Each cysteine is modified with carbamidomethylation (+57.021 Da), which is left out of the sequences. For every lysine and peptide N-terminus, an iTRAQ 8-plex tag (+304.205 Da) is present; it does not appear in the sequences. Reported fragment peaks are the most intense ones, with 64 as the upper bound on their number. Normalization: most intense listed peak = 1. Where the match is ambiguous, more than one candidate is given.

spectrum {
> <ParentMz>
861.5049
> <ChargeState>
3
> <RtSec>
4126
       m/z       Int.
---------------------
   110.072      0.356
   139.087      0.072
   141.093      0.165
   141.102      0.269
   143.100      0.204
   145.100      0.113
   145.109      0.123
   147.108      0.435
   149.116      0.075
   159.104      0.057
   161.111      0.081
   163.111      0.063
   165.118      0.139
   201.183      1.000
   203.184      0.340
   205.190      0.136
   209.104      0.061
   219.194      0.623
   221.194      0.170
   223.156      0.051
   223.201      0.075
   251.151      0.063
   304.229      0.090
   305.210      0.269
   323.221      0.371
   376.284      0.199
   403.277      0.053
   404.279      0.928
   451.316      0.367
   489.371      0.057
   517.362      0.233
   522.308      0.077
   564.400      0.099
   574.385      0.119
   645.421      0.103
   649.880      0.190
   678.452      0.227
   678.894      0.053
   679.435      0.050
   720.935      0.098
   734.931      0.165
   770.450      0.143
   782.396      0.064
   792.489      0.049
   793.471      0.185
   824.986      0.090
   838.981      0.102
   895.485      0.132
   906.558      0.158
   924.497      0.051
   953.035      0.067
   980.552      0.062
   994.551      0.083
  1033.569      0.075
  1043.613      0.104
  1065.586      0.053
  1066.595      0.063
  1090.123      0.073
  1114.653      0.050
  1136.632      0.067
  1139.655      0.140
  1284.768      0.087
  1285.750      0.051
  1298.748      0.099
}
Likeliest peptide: IINEPTAAAIAYGLDRTGK
How sure: 0.90
Next best: none close
Mods: only the fixed ones
Chemical formula: C101[13C]14H192N30[15N]2O34
Theoretical neutral mass: 2581.4689 Da
Error: +9.3 ppm
Cleavages seen: 3 of 18
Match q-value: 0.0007
Protein: Heat shock 70 kDa protein 1A (HSPA1A, P0DMV8)
Residues: 172-190
Peak labels: 734.931 y11^2, 770.450 y12^2, 1043.613 b7, 1066.595 b18^2, 1114.653 b8

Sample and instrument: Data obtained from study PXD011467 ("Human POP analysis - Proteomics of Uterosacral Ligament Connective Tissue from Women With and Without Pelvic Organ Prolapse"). Taxon: Homo sapiens. Recorded for this sample: material: uterosacral ligament connective tissue. The peptides result from digestion with trypsin. Instrument used: Q Exactive.